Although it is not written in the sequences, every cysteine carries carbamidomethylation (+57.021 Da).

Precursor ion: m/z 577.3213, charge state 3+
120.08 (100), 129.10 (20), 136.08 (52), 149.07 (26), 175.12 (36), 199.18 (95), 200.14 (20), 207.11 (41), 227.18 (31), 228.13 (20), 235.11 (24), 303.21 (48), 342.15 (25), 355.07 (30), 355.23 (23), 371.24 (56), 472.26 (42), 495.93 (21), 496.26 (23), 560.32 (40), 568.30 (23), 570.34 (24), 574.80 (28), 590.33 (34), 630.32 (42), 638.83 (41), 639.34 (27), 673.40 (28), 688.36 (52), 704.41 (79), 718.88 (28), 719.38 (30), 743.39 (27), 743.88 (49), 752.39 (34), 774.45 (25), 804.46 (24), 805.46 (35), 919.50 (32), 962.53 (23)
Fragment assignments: 175.12 y(1); 199.18 a(2); 200.14 QV-CO internal; 227.18 b(2); 228.13 QV internal; 303.21 y(2); 355.23 b(3); 472.26 y(4)-NH3; 574.80 y(11)²⁺; 590.33 y(5); 630.32 y(12)-NH3²⁺; 638.83 y(12)²⁺; 688.36 y(13)²⁺; 743.39 y(14)-H2O²⁺; 743.88 y(14)-NH3²⁺; 752.39 y(14)²⁺; 804.46 y(7); 962.53 y(9)
Candidate: LLQVQDASATITADKR (confidence 99%)
Modified residues: none | Monoisotopic mass: 1728.9370 Da | Error: +2.9 ppm | Backbone bonds with an ion: 9 of 15 | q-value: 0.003 | Protein: ADP/ATP translocase (WBGene00278440, A0A454Y0P1) | Protein's organism: Pristionchus pacificus | Neutral mass: 1728.942 Da | Specificity: one end was not made by the enzyme

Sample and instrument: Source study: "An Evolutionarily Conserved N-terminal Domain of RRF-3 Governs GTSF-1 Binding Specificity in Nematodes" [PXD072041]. The study's record names Caenorhabditis briggsae and Pristionchus pacificus. The digesting enzyme was trypsin. MS instrument: Q Exactive Plus | fragmentation: HCD.